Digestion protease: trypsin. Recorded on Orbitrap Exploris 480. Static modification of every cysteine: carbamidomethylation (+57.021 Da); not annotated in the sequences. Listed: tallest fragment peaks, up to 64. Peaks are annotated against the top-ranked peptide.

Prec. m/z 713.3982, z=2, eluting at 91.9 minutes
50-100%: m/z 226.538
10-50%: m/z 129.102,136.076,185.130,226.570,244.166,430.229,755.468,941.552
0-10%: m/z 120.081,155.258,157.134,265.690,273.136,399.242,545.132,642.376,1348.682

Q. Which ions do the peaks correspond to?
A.
| m/z | ion |
|---|---|
| 129.102 | y1-H2O |
| 157.134 | a2 |
| 185.130 | b2 |
| 244.166 | y2 |
| 399.242 | int. WIV |
| 430.229 | y4 |
| 642.376 | y6 |
| 755.468 | y7 |
| 941.552 | y8 |

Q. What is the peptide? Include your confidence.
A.
1) LANWWIVIGEPK (confidence 99%)